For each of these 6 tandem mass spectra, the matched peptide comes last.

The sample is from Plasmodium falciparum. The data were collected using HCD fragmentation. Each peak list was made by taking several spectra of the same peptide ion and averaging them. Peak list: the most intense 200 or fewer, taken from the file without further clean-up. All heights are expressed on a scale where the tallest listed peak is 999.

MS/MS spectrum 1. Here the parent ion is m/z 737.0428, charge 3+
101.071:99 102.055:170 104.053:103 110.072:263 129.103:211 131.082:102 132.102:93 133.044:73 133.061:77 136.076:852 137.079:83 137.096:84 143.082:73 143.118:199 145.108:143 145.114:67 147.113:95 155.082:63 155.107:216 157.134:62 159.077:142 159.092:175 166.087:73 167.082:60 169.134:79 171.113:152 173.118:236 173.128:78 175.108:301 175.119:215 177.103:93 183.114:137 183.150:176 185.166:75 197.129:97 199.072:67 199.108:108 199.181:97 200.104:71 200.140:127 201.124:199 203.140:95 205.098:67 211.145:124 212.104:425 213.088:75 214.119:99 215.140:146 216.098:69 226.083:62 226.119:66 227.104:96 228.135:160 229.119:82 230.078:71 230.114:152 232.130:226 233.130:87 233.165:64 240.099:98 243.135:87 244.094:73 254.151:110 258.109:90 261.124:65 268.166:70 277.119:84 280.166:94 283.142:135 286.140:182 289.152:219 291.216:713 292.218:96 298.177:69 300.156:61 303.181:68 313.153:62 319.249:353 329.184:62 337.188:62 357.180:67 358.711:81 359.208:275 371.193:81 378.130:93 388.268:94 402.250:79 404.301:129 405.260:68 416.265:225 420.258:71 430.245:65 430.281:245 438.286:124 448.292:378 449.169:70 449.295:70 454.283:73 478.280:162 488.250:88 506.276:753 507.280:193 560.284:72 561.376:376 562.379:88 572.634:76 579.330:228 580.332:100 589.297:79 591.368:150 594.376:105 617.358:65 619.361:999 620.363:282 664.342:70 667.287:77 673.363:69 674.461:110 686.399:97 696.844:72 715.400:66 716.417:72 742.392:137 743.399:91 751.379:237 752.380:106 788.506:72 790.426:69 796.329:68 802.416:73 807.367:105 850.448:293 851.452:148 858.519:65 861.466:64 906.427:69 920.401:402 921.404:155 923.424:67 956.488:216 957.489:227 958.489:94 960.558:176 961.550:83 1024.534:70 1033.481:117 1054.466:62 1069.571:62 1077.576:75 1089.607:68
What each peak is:
y1+ +R	175.12
y3++ +GI	173.12
y6+ +MST	664.34
y7+ +S	751.38
y8+ +V	850.45
y10+ +NI	1077.58
b3+ +(+144.10)-DEV	488.25
b4+ +T	589.30
b7+ +SED	920.40
b8+ +I	1033.48
imm. E	102.06
imm. M	104.05
whole tag	145.11
y7+ isotope	752.38
y8+ isotope	851.45
b7+ isotope	921.40
Likeliest peptide: (+144.10)-DEVTSEDIVNIVSMSTGIR - 90%
Formula: C89[13C]3H157N24[15N]O35S
Order not shown by the fragments: D1-V3, S5-D7, N10-I11, M14-T16, G17-I18

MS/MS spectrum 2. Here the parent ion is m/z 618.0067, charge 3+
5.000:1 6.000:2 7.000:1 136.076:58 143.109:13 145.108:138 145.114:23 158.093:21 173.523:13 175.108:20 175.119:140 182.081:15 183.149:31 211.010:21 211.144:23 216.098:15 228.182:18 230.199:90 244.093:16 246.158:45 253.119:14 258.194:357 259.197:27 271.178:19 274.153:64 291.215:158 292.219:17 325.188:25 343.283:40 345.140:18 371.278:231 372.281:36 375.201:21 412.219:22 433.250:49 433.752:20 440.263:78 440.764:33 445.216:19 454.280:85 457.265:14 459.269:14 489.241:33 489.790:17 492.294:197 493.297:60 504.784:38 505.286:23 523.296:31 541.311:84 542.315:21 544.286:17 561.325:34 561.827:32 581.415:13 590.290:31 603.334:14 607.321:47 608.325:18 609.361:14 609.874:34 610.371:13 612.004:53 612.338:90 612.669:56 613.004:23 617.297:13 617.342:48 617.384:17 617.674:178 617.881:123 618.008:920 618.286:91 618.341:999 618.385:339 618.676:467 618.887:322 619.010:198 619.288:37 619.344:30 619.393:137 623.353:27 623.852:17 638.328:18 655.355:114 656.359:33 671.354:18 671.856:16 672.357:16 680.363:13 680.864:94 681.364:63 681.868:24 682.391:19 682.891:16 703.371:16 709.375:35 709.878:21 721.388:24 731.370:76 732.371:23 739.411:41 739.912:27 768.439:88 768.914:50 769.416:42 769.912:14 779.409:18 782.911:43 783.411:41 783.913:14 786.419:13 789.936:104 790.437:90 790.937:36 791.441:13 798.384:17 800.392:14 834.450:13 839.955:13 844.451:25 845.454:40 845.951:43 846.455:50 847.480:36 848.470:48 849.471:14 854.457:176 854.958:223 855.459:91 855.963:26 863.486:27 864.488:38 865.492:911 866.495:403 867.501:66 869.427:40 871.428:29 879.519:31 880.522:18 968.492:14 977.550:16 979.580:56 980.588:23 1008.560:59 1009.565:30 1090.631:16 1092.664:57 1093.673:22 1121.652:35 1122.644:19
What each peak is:
y1+ +R	175.12
y4+ +GFI	492.29
y5+ +D	607.32
y6+ +K(+144.10)	879.52
y6++	440.26
y7+ +E	1008.56
y7++	504.78
y8+ +L	1121.65
y8++	561.33
y10++ +EL	682.39
y11++ +N	739.41
y12++ +T	789.94
b1+ +(+144.10)-E	274.15
b2+ +T	375.20
b3+ +N	489.24
b5+ +EL	731.37
b6+ +L	844.45
b8++ +EK(+144.10)	623.35
b9++ +D	680.86
b10++ +G	709.38
b11++ +F	782.91
y1-NH3+	158.09
y2-NH3+	271.18
y5-NH3+	590.29
y9-NH3++	609.36
a1+	246.16
a5+	703.37
parent-H2O+++	612.00
parent-NH3+++	612.34
parent+++	618.01
internal TNE	345.14
whole tag	145.11
y6++ isotope	440.76
y4+ isotope	493.30
y7++ isotope	505.29
y8++ isotope	561.83
y5+ isotope	608.33
parent-NH3+++ isotope	612.67
parent-NH3+++ 2nd isotope	613.00
parent+++ isotope	618.34
parent+++ 2nd isotope	618.68
parent+++ 3rd isotope	619.01
b8++ isotope	623.85
b9++ isotope	681.36
b9++ 2nd isotope	681.87
y10++ isotope	682.89
b10++ isotope	709.88
b5+ isotope	732.37
y11++ isotope	739.91
b11++ isotope	783.41
b11++ 2nd isotope	783.91
y12++ isotope	790.44
y12++ 2nd isotope	790.94
y12++ 3rd isotope	791.44
y6+ isotope	880.52
y7+ isotope	1009.57
y8+ isotope	1122.64
Likeliest peptide: (+144.10)-ETNELLEK(+144.10)DGFIR - 99%
Formula: C76[13C]6H134N20[15N]2O26
Order not shown by the fragments: E4-L5

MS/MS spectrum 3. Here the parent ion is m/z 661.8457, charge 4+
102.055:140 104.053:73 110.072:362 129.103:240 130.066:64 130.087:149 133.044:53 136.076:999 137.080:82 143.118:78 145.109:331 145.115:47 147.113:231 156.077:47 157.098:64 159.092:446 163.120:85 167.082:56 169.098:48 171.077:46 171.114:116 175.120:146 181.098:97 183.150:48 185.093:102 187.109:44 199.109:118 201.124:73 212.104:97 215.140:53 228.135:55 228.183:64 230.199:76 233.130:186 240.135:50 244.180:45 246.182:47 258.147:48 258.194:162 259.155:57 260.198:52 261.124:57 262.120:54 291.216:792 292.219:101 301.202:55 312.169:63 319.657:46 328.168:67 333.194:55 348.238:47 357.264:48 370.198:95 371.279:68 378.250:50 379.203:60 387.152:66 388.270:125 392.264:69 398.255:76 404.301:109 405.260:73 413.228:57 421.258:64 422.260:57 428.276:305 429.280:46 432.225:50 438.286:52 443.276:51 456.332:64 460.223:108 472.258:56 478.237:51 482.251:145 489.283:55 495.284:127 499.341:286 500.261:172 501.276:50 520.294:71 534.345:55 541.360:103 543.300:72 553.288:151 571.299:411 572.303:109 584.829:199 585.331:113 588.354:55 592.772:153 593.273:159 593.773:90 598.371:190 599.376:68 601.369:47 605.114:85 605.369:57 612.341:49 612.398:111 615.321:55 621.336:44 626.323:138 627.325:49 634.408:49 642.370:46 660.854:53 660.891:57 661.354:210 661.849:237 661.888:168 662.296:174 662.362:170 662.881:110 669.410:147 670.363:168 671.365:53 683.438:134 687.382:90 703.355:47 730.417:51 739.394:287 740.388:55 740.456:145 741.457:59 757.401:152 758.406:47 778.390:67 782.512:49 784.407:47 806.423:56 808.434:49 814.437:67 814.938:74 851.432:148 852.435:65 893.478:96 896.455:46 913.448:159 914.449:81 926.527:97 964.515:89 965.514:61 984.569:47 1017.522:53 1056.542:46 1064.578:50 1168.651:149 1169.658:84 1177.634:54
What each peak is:
y1+ +K(+144.10)	291.22
y2+ +H	428.28
y3+ +L	541.36
y4+ +A	612.40
y5+ +A	683.44
y6+ +V	782.51
y8+ +SD	984.57
y10+ +PS	1168.65
y10++	584.83
y14++	814.44
b2+ +(+144.10)-GG	259.16
b4+ +PG	413.23
b5+ +S	500.26
b6+ +A	571.30
b7+ +V	670.36
b8+ +S	757.40
b10+ +PY	1017.52
b5-H2O+	482.25
b6-H2O+	553.29
b8-H2O+	739.39
a6+	543.30
a7+	642.37
parent++++	661.85
internal GPG	212.10
internal SAV-H2O	240.14
internal SAV	258.15
internal PSSD	387.15
internal PTFN	460.22
imm. H	110.07
imm. Y	136.08
whole tag	145.11
imm. Y isotope	137.08
y1+ isotope	292.22
y2+ isotope	429.28
b6+ isotope	572.30
y10++ isotope	585.33
b7+ isotope	671.37
b8-H2O+ isotope	740.39
b8+ isotope	758.41
y14++ isotope	814.94
y10+ isotope	1169.66
Likeliest peptide: (+144.10)-GGPGSAVSPYPTFNPSSDVAALHK(+144.10) - 99%
Formula: C113[13C]6H182N30[15N]2O36
Order not shown by the fragments: G1-G2, P3-G4, P9-Y10, P11-N14, P15-S16, S17-D18

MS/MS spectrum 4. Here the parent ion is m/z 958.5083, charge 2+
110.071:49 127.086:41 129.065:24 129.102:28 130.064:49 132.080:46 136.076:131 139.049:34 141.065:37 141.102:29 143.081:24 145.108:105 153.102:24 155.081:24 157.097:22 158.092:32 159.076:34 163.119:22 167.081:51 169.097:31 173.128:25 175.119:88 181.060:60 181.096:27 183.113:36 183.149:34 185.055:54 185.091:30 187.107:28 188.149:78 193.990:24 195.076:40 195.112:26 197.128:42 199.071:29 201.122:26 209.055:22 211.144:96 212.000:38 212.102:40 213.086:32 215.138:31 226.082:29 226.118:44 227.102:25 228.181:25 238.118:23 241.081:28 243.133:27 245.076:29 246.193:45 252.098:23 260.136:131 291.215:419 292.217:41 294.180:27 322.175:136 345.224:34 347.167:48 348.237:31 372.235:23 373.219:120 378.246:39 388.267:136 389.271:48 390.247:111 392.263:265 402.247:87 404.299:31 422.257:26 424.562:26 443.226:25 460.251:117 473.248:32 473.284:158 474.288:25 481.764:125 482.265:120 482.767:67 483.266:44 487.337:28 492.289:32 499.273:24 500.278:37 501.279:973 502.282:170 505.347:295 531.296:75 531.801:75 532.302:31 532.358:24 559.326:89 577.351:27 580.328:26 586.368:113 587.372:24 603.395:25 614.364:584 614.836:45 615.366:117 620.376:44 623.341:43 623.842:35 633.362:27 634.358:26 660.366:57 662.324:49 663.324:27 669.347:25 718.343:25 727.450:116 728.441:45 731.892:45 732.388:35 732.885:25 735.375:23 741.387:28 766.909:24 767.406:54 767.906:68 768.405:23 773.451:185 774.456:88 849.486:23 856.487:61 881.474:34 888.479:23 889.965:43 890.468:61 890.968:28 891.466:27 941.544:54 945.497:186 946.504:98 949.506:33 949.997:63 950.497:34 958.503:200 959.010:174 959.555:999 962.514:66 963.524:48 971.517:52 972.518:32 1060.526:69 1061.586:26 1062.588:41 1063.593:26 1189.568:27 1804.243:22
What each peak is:
y1+ +R	175.12
y3+ +GD	347.17
y4+ +I	460.25
y5+ +V	559.33
y6+ +T	660.37
y7+ +L	773.45
y8+ +D	888.48
y9+ +G	945.50
y9++	473.25
y10+ +D	1060.53
y11+ +E	1189.57
b1+ +(+144.10)-D	260.14
b2+ +L	373.22
b3+ +Q	501.28
b4+ +L	614.36
b5+ +L	727.45
b6+ +E	856.49
b7+ +D	971.52
y1-NH3+	158.09
y4-NH3+	443.23
a2+	345.22
a3+	473.28
a4+	586.37
parent-H2O++	949.51
parent-NH3++	950.00
parent++	958.50
internal TV-CO	173.13
internal TV-H2O	183.11
internal LT-H2O	197.13
internal TV	201.12
internal LT	215.14
internal LE	243.13
internal ED	245.08
whole tag	145.11
a3+ isotope	474.29
b3+ isotope	502.28
a4+ isotope	587.37
b4+ isotope	615.37
b5+ isotope	728.44
y7+ isotope	774.46
y9+ isotope	946.50
parent-NH3++ isotope	950.50
parent++ isotope	959.01
b7+ isotope	972.52
Likeliest peptide: (+144.10)-DLQLLEDGDLTVIGDR - 99%
Formula: C79[13C]3H138N21[15N]O30
Order not shown by the fragments: G14-D15

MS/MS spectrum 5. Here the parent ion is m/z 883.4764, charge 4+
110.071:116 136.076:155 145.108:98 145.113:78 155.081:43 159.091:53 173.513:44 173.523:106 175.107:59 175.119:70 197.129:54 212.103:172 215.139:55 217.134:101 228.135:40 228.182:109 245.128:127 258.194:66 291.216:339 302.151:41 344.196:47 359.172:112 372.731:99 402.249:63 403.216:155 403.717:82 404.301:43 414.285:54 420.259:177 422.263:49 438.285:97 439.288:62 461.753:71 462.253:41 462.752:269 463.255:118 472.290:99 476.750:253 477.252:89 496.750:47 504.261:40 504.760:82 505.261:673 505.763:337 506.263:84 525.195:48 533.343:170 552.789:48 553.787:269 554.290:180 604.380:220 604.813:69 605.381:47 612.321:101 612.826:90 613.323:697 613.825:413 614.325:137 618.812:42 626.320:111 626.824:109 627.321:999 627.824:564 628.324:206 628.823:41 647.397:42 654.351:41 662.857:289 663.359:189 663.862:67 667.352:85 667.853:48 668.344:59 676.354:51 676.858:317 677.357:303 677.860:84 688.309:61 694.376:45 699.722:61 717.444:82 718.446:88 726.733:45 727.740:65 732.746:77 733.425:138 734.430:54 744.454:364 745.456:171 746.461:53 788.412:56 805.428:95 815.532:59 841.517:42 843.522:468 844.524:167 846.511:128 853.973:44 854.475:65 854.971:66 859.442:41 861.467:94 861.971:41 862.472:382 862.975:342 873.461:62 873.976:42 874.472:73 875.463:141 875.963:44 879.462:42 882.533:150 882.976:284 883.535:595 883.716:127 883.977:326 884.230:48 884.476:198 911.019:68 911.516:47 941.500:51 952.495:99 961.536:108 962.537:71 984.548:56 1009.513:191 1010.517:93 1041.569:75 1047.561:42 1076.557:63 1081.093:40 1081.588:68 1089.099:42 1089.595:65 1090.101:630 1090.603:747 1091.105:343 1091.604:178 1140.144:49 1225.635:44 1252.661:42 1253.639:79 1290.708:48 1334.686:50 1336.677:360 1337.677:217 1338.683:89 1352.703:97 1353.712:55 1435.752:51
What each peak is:
y1+ +K(+144.10)	291.22
y2+ +E	420.26
y3+ +L	533.34
y4+ +A	604.38
y5+ +E	733.43
y6+ +L	846.51
y7+ +D	961.54
y8+ +D	1076.56
y10+ +PY	1336.68
y11+ +V	1435.75
y12++ +K(+144.10)	854.48
y13++ +L	911.02
y14++ +F	984.55
y15++ +N	1041.57
y16++ +P	1090.10
b4+	805.43
b4++	403.22
b5+ +F	952.50
b5++	476.75
b6+ +G	1009.51
b6++	505.26
b7++ +P	553.79
b8+ +F	1253.64
b8++	627.32
b9+ +V	1352.70
b9++	676.86
y2-H2O+	402.25
y16-H2O++	1081.09
y16-NH3++	1081.59
b6-NH3++	496.75
b8-NH3++	618.81
b9-H2O+	1334.69
b9-NH3++	668.34
b15-H2O++	1089.10
b15-NH3++	1089.60
a8+	1225.64
internal GP	155.08
internal VP	197.13
internal PN	212.10
internal PF-CO	217.13
internal PF	245.13
internal FGP	302.15
internal PFV	344.20
internal PNF	359.17
internal NFLK(+144.10)	647.40
internal PNFLK(+144.10)	744.45
internal PNFLK(+144.10)V	843.52
imm. Y	136.08
whole tag	145.11
b4++ isotope	403.72
b5++ isotope	477.25
b6++ isotope	505.76
b6++ 2nd isotope	506.26
b7++ isotope	554.29
y4+ isotope	605.38
b8++ isotope	627.82
b8++ 2nd isotope	628.32
b8++ 3rd isotope	628.82
b9++ isotope	677.36
b9++ 2nd isotope	677.86
y5+ isotope	734.43
internal PNFLK(+144.10) isotope	745.46
internal PNFLK(+144.10) 2nd isotope	746.46
internal PNFLK(+144.10)V isotope	844.52
y12++ isotope	854.97
y13++ isotope	911.52
y7+ isotope	962.54
b6+ isotope	1010.52
y16++ isotope	1090.60
y16++ 2nd isotope	1091.11
y16++ 3rd isotope	1091.60
y10+ isotope	1337.68
y10+ 2nd isotope	1338.68
b9+ isotope	1353.71
Likeliest peptide: (+144.10)-C(+57.02)K(+144.10)NNFGPFVPNFLK(+144.10)VPYDDLEALEK(+144.10) - 99%
Formula: C153[13C]12H252N36[15N]4O43S
Order not shown by the fragments: C1-N4, P16-Y17

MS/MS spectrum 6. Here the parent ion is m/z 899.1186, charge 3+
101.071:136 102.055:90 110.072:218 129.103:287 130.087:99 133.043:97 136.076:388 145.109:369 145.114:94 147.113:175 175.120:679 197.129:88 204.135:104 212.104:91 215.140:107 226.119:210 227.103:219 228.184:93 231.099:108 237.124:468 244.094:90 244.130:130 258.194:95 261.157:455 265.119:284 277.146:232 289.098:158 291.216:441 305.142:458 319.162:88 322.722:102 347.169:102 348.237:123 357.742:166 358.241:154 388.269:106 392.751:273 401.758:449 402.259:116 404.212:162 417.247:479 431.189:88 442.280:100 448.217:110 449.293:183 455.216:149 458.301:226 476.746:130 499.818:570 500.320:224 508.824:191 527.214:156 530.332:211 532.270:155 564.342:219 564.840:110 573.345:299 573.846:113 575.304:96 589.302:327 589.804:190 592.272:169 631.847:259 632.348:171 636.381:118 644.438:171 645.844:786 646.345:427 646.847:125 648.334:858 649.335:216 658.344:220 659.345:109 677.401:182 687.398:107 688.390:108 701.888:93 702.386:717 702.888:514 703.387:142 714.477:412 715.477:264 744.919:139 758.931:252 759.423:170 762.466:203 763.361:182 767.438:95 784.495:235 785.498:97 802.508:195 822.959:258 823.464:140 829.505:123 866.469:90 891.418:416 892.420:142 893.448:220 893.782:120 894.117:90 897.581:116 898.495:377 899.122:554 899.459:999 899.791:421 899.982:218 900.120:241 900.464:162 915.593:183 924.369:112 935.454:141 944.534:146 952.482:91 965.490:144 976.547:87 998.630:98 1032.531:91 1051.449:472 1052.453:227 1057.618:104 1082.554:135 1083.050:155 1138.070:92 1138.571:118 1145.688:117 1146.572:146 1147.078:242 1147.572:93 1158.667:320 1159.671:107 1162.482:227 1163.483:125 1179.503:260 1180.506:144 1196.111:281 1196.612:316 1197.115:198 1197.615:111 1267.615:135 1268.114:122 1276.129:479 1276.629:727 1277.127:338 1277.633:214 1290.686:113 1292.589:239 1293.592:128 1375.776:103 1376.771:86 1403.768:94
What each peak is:
y1+ +R	175.12
y3+ +GD	347.17
y4+ +T	448.22
y6+ +SL	648.33
y7+ +D	763.36
y9+ +GA	891.42
y10+ +C(+57.02)	1051.45
y11+ +Q	1179.50
y12+ +I	1292.59
y20++	1082.55
y21++ +Q	1146.57
y22++ +V	1196.11
b1+ +(+144.10)-C(+57.02)	305.14
b2+ +V	404.21
b3+ +Q	532.27
b6+ +TYR	952.48
b6++	476.75
b9++ +PGA	589.30
b10+ +I	1290.69
b10++	645.84
b11+ +I	1403.77
b11++	702.39
b12++ +I	758.93
b13++ +Q	822.96
y4-NH3+	431.19
y11-NH3+	1162.48
y21-NH3++	1138.07
b6-NH3+	935.45
a1+	277.15
a11+	1375.78
parent-NH3+++	893.45
parent+++	899.12
internal PGA	226.12
internal GAD	244.09
internal C(+57.02)GA	289.10
imm. Q	101.07
imm. C(cam)	133.04
imm. Y	136.08
whole tag	145.11
b9++ isotope	589.80
b10++ isotope	646.35
b10++ 2nd isotope	646.85
y6+ isotope	649.34
b11++ isotope	702.89
b11++ 2nd isotope	703.39
b12++ isotope	759.42
b13++ isotope	823.46
y9+ isotope	892.42
parent-NH3+++ isotope	893.78
parent-NH3+++ 2nd isotope	894.12
parent+++ isotope	899.46
parent+++ 2nd isotope	899.79
parent+++ 3rd isotope	900.12
y10+ isotope	1052.45
y20++ isotope	1083.05
y21-NH3++ isotope	1138.57
y21++ isotope	1147.08
y21++ 2nd isotope	1147.57
y11-NH3+ isotope	1163.48
y11+ isotope	1180.51
y22++ isotope	1196.61
y22++ 2nd isotope	1197.12
y22++ 3rd isotope	1197.62
y12+ isotope	1293.59
a11+ isotope	1376.77
Likeliest peptide: (+144.10)-C(+57.02)VQTYRPGAIIIQC(+57.02)GADSLTGDR - 99%
Formula: C110[13C]3H187N34[15N]O37S2
Order not shown by the fragments: T4-R6, P7-A9, G15-A16, S18-L19, G21-D22